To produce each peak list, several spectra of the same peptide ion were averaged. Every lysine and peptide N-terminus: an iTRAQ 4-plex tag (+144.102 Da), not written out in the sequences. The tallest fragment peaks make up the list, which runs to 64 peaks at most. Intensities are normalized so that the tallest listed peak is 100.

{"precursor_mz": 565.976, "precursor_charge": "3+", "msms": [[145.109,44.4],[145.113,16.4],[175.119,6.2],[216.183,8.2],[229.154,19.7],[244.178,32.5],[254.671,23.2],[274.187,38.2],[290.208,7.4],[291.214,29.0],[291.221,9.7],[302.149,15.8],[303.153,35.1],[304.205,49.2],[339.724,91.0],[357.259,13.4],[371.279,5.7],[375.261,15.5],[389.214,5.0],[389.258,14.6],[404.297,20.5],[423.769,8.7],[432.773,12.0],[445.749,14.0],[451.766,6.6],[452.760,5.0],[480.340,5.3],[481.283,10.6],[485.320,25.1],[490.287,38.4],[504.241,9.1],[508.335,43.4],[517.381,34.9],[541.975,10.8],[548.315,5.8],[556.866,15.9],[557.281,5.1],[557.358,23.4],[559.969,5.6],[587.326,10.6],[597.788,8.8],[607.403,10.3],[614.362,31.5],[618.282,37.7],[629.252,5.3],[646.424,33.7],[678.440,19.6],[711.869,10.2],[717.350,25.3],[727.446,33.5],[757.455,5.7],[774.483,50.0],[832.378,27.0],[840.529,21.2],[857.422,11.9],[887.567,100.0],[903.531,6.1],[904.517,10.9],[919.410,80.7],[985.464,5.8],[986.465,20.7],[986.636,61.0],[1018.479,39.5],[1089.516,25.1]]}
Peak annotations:
175.119: y1
274.187: y2
389.214: y3
504.241: y4
618.282: y5
717.350: y6
832.378: y7
919.410: y8
1018.479: y9
1089.516: y10
371.279: b2
508.335: b3
254.671: b3(2+)
607.403: b4
304.205: b4(2+)
678.440: b5
339.724: b5(2+)
389.258: b6(2+)
432.773: b7(2+)
490.287: b8(2+)
711.869: b12(2+)
423.769: b7-H2O(2+)
481.283: b8-H2O(2+)
480.340: a3
559.969: prec-H2O(3+)
145.109: tag ion
Putative peptide: LLHVAVSDVNDDVR
Estimated probability: 0.99
Alternatives: nothing close
Explained intensity: 47%

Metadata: The analysed material came from Plasmodium falciparum. Frag. method: HCD.